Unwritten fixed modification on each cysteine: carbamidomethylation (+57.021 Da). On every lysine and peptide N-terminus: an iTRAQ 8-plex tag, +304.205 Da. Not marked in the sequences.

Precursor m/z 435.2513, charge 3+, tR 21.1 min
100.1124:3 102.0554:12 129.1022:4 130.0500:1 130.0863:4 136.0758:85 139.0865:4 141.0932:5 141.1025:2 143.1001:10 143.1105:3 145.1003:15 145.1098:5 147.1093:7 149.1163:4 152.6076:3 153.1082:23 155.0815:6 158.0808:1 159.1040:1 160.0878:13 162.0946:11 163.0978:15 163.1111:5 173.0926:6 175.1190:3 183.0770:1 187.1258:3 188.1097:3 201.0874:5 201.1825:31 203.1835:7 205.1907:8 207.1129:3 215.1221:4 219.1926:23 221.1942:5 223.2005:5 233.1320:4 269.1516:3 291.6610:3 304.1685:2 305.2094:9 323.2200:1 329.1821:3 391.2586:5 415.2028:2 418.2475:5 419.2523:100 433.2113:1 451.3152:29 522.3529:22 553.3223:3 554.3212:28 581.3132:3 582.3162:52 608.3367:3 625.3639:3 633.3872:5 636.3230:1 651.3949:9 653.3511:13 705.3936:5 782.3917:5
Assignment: GGYAAEK
Estimated confidence: weak, 40%
Other possibilities: GGYAEAK (weak, 40%)
These differ by one swap of neighbours.
Observed mass: 1302.732 Da
Peak assignments, assuming the first: imm(E) = 102.0554, imm(Y) = 136.0758, int(AE-CO) = 173.0926, int(AE-H2O) = 183.0770, int(AE) = 201.0874, tag ion = 305.2094, a2 = 391.2586, b2 = 419.2523, y1 = 451.3152, a3 = 554.3212, b3 = 582.3162, y3-H2O = 633.3872, y3 = 651.3949, b4 = 653.3511

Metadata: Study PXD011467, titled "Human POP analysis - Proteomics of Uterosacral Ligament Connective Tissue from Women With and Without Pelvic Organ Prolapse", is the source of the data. Sample species: Homo sapiens. Conditions of this sample: material: uterosacral ligament connective tissue. Proteolysis: trypsin. Acquisition was done on Q Exactive.